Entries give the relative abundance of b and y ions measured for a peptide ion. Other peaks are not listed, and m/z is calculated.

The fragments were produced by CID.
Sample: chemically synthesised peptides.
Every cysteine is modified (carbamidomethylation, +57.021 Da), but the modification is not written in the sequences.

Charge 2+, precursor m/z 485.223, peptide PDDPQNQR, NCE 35
328.114; 100 (b3)
642.332; 70 (y5)
436.696; 45 (y7 2+)
757.359; 37 (y6)
213.087; 24 (b2)
545.279; 21 (y4)
872.386; 18 (y7)
417.220; 14 (y3)
553.225; 12 (b5)
379.183; 9 (y6 2+)
303.178; 5 (y2)
273.143; 2 (y4 2+)
667.268; 2 (b6)

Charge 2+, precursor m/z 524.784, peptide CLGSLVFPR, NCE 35
775.446; 100 (y7)
419.240; 75 (y3)
518.309; 52 (y4)
631.393; 36 (y5)
272.172; 25 (y2)
718.425; 25 (y6)
630.328; 23 (b6)
331.143; 20 (b3)
274.122; 20 (b2)
418.175; 18 (b4)
777.396; 15 (b7)
175.119; 6 (y1)
874.449; 5 (b8)
316.200; 4 (y5 2+)
531.260; 3 (b5)
888.530; 2 (y8)
388.227; 2 (y7 2+)

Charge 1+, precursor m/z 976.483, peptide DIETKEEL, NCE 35
845.389; 100 (b7)
716.346; 68 (b6)
619.330; 42 (y5)
861.456; 24 (y7)
459.209; 24 (b4)
748.372; 14 (y6)
518.282; 14 (y4)
587.304; 13 (b5)
358.161; 4 (b3)
390.187; 1 (y3)

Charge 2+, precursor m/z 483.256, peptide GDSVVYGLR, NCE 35
607.356; 100 (y5)
508.288; 74 (y4)
345.224; 34 (y3)
458.225; 31 (b5)
621.288; 20 (b6)
359.156; 16 (b4)
397.232; 12 (y7 2+)
793.457; 8 (y7)
706.425; 7 (y6)
791.393; 6 (b8)
288.203; 6 (y2)
175.119; 4 (y1)
678.309; 4 (b7)
260.088; 4 (b3)
173.056; 2 (b2)
353.716; 1 (y6 2+)
304.182; 1 (y5 2+)
454.745; 1 (y8 2+)

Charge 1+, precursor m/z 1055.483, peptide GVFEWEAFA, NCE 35
966.436; 100 (b8)
819.367; 26 (b7)
748.330; 7 (b6)
899.393; 4 (y7)
623.282; 3 (y5)
619.287; 3 (b5)
433.208; 2 (b4)

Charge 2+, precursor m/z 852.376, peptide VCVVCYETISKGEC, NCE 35
580.240; 100 (y5)
1525.703; 57 (b13)
1124.511; 50 (b9)
1246.508; 47 (y10)
763.355; 40 (b13 2+)
794.371; 36 (y7)
1345.576; 36 (y11)
493.208; 26 (y4)
923.414; 25 (y8)
1086.477; 25 (y9)
1339.638; 21 (b11)
910.380; 20 (b7)
693.324; 19 (y6)
359.175; 19 (b3)
365.113; 13 (y3)
1444.645; 13 (y12)
781.337; 12 (b6)
1211.543; 12 (b10)
458.243; 10 (b4)
1396.660; 10 (b12)
1011.427; 9 (b8)
618.274; 9 (b5)
260.106; 7 (b2)
698.834; 3 (b12 2+)
308.091; 2 (y2)
722.826; 2 (y12 2+)
670.323; 1 (b11 2+)
462.211; 1 (y8 2+)
623.758; 1 (y10 2+)

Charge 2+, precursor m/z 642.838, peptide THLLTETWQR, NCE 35
1046.563; 100 (y8)
933.479; 79 (y7)
820.395; 59 (y6)
352.198; 52 (b3)
239.114; 38 (b2)
719.347; 20 (y5)
465.282; 19 (b4)
592.315; 17 (y9 2+)
590.305; 16 (y4)
489.257; 8 (y3)
695.372; 7 (b6)
566.330; 7 (b5)
796.420; 5 (b7)
1110.558; 5 (b9)
303.178; 3 (y2)
982.499; 2 (b8)
555.783; 1 (b9 2+)
283.668; 1 (b5 2+)
523.785; 1 (y8 2+)
467.243; 1 (y7 2+)
491.753; 1 (b8 2+)
360.177; 1 (y5 2+)
1183.622; 1 (y9)
348.190; 1 (b6 2+)

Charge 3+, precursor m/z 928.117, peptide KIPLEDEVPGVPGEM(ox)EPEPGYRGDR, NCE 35
1271.082; 100 (y23 2+)
803.352; 22 (y14 2+)
1101.492; 17 (y20 2+)
1166.013; 16 (y21 2+)
979.457; 13 (y18 2+)
1043.979; 10 (y19 2+)
410.707; 9 (y7 2+)
820.406; 6 (y7)
881.397; 6 (y16 2+)
1222.555; 5 (y22 2+)
661.793; 5 (y11 2+)
1327.624; 5 (y24 2+)
523.754; 5 (y9 2+)
1177.646; 4 (b11)
730.885; 4 (b14 2+)
1046.501; 4 (y9)
696.393; 4 (b6)
825.435; 4 (b7)
804.403; 3 (b15 2+)
949.449; 2 (y8)
852.886; 2 (y15 2+)
503.268; 2 (y4)
1218.591; 2 (b22 2+)
1460.763; 2 (b14)
666.332; 2 (y5)
666.364; 2 (b13 2+)
1140.541; 2 (b21 2+)
589.327; 2 (b11 2+)
723.353; 2 (y6)
917.451; 1 (b17 2+)
452.323; 1 (b4)
413.221; 1 (b7 2+)
1962.937; 1 (b18)
726.315; 1 (y12 2+)
347.167; 1 (y3)
1451.622; 1 (y12)
1331.721; 1 (b13)
1175.544; 1 (y10)
581.366; 1 (b5)
475.228; 1 (y8 2+)
339.239; 1 (b3)
588.276; 1 (y10 2+)
1059.009; 1 (b20 2+)
1508.643; 1 (y13)
1078.578; 1 (b10)
362.180; 1 (y6 2+)
462.755; 1 (b8 2+)
1021.556; 1 (b9)
333.670; 1 (y5 2+)
290.146; 1 (y2)
291.186; 1 (b5 2+)

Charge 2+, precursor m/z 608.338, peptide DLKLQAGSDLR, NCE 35
550.825; 100 (y10 2+)
859.463; 60 (y8)
494.283; 54 (y9 2+)
746.379; 47 (y7)
618.321; 34 (y6)
470.297; 28 (b4)
547.283; 27 (y5)
288.203; 23 (y2)
928.473; 21 (b9)
598.356; 17 (b5)
669.393; 11 (b6)
357.213; 7 (b3)
987.558; 4 (y9)
813.446; 4 (b8)
490.262; 4 (y4)
403.230; 3 (y3)
1041.557; 3 (b10)
726.414; 2 (b7)
229.118; 1 (b2)
175.119; 1 (y1)
430.235; 1 (y8 2+)
521.282; 1 (b10 2+)
464.740; 1 (b9 2+)
407.227; 1 (b8 2+)
1100.642; 1 (y10)

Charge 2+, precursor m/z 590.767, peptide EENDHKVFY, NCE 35
329.150; 100 (y2)
500.230; 95 (b8 2+)
852.385; 47 (b7)
693.372; 33 (y5)
556.313; 28 (y4)
753.316; 17 (b6)
526.246; 17 (y8 2+)
999.453; 15 (b8)
922.442; 13 (y7)
182.081; 12 (y1)
625.221; 10 (b5)
808.399; 9 (y6)
426.696; 6 (b7 2+)
428.218; 6 (y3)
259.092; 4 (b2)
488.162; 3 (b4)
373.135; 1 (b3)
313.114; 1 (b5 2+)
1051.484; 1 (y8)
278.660; 1 (y4 2+)

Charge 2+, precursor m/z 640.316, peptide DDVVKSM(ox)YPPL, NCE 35
954.424; 100 (b8)
326.207; 79 (y3)
851.433; 72 (y7)
574.768; 70 (b10 2+)
950.502; 46 (y8)
330.130; 34 (b3)
525.289; 32 (y9 2+)
526.242; 32 (b9 2+)
429.198; 30 (b4)
723.338; 23 (y6)
229.155; 22 (y2)
1051.476; 17 (b9)
791.360; 14 (b7)
489.271; 14 (y4)
557.293; 14 (b5)
396.184; 12 (b7 2+)
231.061; 4 (b2)
426.220; 4 (y7 2+)
1049.570; 3 (y9)
1148.529; 3 (b10)
279.150; 2 (b5 2+)
644.325; 1 (b6)

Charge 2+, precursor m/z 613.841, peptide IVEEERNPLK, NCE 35
870.432; 100 (b7)
1080.568; 93 (b9)
1014.521; 75 (y8)
557.299; 52 (y9 2+)
627.394; 50 (y5)
507.764; 48 (y8 2+)
756.389; 47 (b6)
756.436; 47 (y6)
885.479; 28 (y7)
357.250; 26 (y3)
471.245; 20 (b4)
471.293; 20 (y4)
435.719; 19 (b7 2+)
443.243; 19 (y7 2+)
484.246; 19 (b8 2+)
213.160; 19 (b2)
600.288; 9 (b5)
342.202; 9 (b3)
967.484; 7 (b8)
540.788; 7 (b9 2+)
378.698; 6 (b6 2+)
378.722; 6 (y6 2+)
1113.590; 4 (y9)
260.197; 3 (y2)
314.200; 2 (y5 2+)